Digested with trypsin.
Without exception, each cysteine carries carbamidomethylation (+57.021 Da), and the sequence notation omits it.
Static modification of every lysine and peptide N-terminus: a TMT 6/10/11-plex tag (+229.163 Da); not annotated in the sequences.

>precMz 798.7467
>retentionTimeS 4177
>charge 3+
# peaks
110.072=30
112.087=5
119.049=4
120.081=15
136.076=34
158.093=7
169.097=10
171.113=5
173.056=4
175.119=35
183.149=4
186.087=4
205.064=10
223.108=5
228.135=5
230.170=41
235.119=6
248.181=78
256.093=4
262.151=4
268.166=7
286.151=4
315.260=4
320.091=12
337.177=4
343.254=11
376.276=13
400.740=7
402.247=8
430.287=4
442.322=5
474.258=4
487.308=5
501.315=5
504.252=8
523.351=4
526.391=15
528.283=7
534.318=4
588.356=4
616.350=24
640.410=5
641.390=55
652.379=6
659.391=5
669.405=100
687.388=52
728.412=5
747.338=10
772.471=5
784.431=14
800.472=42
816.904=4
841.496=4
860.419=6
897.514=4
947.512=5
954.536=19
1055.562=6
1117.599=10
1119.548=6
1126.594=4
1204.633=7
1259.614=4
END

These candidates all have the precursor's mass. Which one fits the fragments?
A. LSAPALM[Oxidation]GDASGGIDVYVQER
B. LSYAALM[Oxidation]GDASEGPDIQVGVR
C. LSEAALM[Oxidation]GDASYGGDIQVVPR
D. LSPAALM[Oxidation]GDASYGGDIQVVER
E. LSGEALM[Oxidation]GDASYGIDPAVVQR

Answer: E
The number of matched b and y ions is 5 for A, 3 for B, 3 for C, 4 for D and 17 for E.

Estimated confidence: 0.99
Peak assignments: 112.09 [R-17 immonium]; 136.08 [Y immonium]; 158.09 [y1-17]; 169.10 [int(PA)]; 171.11 [int(GI)]; 173.06 [int(GD)]; 175.12 [y1]; 205.06 [int(M[Oxidation]G)]; 228.14 [int(VQ)]; 230.17 [intact tag]; 268.17 [int(PAV)]; 286.15 [y2-17]; 315.26 [a1]; 320.09 [int(M[Oxidation]GD)]; 343.25 [b1]; 402.25 [y3]; 430.29 [b2]; 487.31 [b3]; 501.32 [y4]; 588.36 [a4]; 616.35 [b4]; 652.38 [y6-17]; 659.39 [a5]; 669.41 [y6]; 687.39 [b5]; 784.43 [y7]; 800.47 [b6]; 897.51 [y8]; 947.51 [b7]; 954.54 [y9]; 1055.56 [b9-64]; 1117.60 [y10]; 1119.55 [b9]; 1126.59 [b10-64]; 1204.63 [y11]; 1259.61 [b11-18]